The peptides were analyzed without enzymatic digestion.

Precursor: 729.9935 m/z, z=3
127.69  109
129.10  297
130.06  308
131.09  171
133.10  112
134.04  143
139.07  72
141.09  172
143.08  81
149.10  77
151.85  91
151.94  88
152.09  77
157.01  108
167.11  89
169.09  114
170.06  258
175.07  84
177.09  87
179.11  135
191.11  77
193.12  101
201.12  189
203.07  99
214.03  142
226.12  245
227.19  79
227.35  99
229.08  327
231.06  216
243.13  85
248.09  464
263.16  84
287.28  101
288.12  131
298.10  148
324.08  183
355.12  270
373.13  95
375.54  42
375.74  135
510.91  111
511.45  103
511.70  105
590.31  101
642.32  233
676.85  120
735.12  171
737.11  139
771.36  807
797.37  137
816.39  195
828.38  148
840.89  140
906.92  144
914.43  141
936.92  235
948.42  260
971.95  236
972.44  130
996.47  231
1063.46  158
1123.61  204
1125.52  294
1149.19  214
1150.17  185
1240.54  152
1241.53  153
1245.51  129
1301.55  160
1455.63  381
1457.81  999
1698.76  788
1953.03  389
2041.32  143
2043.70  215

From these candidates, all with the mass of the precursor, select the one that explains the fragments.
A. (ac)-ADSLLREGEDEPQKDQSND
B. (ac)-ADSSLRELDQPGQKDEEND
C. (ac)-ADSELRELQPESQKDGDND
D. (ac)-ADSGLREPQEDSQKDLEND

(ac)-ADSGLREPQEDSQKDLEND, candidate D.

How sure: 0.99
Assignments: y1 134.04, b2 229.08, y2-NH3 231.06, y2 248.09, a3 288.12, b3-H2O 298.10, b4-H2O 355.12, b4 373.13, b6 642.32, b7 771.36, b15-H2O²⁺ 840.89, y16²⁺ 936.92, y8 948.42, y17-NH3²⁺ 971.95, b9 996.47, y9 1063.46, b10 1125.52, b11 1240.54, b13 1455.63, b15 1698.76